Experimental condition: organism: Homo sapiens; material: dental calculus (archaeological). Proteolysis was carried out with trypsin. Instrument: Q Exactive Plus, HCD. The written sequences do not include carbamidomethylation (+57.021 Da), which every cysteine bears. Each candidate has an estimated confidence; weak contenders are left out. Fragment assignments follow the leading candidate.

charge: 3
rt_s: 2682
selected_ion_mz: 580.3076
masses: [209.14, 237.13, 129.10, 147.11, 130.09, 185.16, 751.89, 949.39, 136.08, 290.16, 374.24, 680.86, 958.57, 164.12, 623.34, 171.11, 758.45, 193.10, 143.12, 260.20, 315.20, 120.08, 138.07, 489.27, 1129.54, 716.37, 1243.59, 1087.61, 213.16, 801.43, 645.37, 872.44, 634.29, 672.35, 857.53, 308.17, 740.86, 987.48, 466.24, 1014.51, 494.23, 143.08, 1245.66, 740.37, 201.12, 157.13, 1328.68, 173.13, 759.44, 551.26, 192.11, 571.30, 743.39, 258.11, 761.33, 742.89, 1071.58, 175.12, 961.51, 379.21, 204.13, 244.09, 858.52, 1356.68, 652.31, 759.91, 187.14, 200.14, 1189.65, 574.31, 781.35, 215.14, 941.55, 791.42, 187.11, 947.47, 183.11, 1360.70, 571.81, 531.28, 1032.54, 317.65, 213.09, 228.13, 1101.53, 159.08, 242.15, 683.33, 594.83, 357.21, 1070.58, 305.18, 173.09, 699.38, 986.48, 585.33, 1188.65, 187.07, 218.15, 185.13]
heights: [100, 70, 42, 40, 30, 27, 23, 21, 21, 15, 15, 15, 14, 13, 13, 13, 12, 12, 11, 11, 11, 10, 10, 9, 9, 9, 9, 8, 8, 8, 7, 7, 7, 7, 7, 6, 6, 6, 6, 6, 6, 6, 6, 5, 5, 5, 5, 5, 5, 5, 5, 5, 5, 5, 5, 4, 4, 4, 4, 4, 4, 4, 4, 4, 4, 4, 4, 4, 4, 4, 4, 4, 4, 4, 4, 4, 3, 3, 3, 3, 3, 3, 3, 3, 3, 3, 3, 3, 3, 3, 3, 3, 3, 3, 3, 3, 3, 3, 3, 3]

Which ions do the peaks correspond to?
| m/z | ion |
|---|---|
| 147.11 | y1 |
| 260.20 | y2 |
| 374.24 | y3 |
| 489.27 | y4 |
| 645.37 | y5 |
| 758.45 | y6 |
| 958.57 | y8 |
| 1087.61 | y9 |
| 1188.65 | y10 |
| 594.83 | y10^2 |
| 1245.66 | y11 |
| 623.34 | y11^2 |
| 1360.70 | y12 |
| 680.86 | y12^2 |
| 716.37 | y13^2 |
| 751.89 | y14^2 |
| 801.43 | y15^2 |
| 237.13 | b2 |
| 308.17 | b3 |
| 379.21 | b4 |
| 494.23 | b5 |
| 551.26 | b6 |
| 652.31 | b7 |
| 781.35 | b8 |
| 683.33 | b13^2 |
| 740.37 | b14^2 |
| 129.10 | y1-H2O |
| 130.09 | y1-NH3 |
| 357.21 | y3-NH3 |
| 941.55 | y8-NH3 |
| 1070.58 | y9-NH3 |
| 672.35 | y12-NH3^2 |
| 742.89 | y14-H2O^2 |
| 743.39 | y14-NH3^2 |
| 290.16 | b3-H2O |
| 634.29 | b7-H2O |
| 317.65 | b7-H2O^2 |
| 209.14 | a2 |
| 466.24 | a5 |
| 143.08 | internal-AA |
| 143.12 | internal-VA-CO |
| 159.08 | internal-GT |
| 171.11 | internal-VA |
| 173.13 | internal-TV-CO |
| 183.11 | internal-TV-H2O |
| 185.16 | internal-VL-CO |
| 187.07 | internal-AD |
| 200.14 | internal-NL-CO |
| 201.12 | internal-TV |
| 213.16 | internal-VL |
| 228.13 | internal-NL |
| 242.15 | internal-VAA |
| 244.09 | internal-ADG |
| 258.11 | internal-AAD |
| 1189.65 | y10 13C |

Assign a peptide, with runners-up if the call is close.
HVAADGTETVLRDNLK [99%]

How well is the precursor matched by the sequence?
Computed m/z 580.3076, giving 0.0 ppm error.

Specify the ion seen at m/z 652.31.
The m/z 652.31 peak is b7, meaning the first 7 residues (HVAADGT), charge 1+.

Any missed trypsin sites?
1, after R12.

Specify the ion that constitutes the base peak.
What appears at m/z 209.14 is a2, namely the first 2 residues (HV), charge 1+, minus CO.